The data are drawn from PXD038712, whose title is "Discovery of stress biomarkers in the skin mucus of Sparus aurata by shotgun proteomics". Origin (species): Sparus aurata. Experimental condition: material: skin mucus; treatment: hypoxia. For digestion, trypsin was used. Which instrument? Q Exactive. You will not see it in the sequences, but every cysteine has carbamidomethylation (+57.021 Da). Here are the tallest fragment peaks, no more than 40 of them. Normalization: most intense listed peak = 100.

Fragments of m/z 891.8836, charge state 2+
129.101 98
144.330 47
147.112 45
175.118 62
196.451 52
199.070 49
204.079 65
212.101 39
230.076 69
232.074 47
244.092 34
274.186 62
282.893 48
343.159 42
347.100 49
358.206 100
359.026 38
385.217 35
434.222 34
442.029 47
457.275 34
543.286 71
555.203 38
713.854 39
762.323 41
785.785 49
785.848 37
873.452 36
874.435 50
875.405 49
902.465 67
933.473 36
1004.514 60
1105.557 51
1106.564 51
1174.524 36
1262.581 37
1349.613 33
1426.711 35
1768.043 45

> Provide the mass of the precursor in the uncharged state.
The value is 1781.753 Da, the product of (m/z − 1.00728) and 2.

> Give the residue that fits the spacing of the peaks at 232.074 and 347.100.
A difference of 115.026 is observed; it matches aspartate (D), residue mass 115.027.

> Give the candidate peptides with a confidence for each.
* CADDSETANYISAHTK | 0.99

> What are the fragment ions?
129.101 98 y1-H2O
144.330 47 none
147.112 45 y1
175.118 62 none
196.451 52 none
199.070 49 none
204.079 65 a2
212.101 39 none
230.076 69 none
232.074 47 b2
244.092 34 none
274.186 62 none
282.893 48 none
343.159 42 none
347.100 49 b3
358.206 100 none
359.026 38 none
385.217 35 y3
434.222 34 none
442.029 47 none
457.275 34 none
543.286 71 y5
555.203 38 none
713.854 39 none
762.323 41 none
785.785 49 none
785.848 37 none
873.452 36 none
874.435 50 none
875.405 49 none
902.465 67 none
933.473 36 y8
1004.514 60 y9
1105.557 51 y10
1106.564 51 y10 13C
1174.524 36 none
1262.581 37 none
1349.613 33 none
1426.711 35 none
1768.043 45 none